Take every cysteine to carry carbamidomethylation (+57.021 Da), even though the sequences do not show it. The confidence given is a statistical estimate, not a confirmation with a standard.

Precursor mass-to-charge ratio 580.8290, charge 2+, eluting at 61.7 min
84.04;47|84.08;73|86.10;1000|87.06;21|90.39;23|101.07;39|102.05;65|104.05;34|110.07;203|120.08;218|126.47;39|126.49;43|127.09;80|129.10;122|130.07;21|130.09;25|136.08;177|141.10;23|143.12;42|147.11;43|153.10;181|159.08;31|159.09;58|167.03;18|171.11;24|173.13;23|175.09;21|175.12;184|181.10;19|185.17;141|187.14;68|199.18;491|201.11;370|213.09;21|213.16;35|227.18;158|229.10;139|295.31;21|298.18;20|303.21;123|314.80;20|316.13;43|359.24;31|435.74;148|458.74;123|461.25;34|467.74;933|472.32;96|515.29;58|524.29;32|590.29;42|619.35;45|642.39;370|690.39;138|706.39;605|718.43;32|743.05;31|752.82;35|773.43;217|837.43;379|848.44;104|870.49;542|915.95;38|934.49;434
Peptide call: LLPMSM[Oxidation]LALR
ID confidence: 0.99
Could also be: none
Molecular formula: C51H93N13O13S2 | Precursor error: -2.0 ppm | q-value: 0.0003
Fragment matches: L/I immonium 86.10 | y8(2+) 467.74 | y6 706.39 | y8-CH4SO 870.49 | a2 199.18 | y8 934.49 | y7 837.43 | y6-CH4SO 642.39 | int PM-CO 201.11 | y7-CH4SO 773.43 | y1 175.12 | b2 227.18 | y8-CH4SO(2+) 435.74 | int PM 229.10 | y8-H2O(2+) 458.74 | y4 472.32 | y9-H2O(2+) 515.29 | y5 619.35 | M immonium 104.05 | y9(2+) 524.29 | y3 359.24

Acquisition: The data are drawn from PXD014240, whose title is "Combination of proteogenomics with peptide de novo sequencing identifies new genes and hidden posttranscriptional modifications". organism=Sordaria macrospora. Sample details: strain: R19027 (wild type); genotype: wild type; genome: PRJNA391581; material: mycelium; time: 7 days; medium: BMM liquid medium; method: trypsin digestion, pH 8. The protease used was trypsin.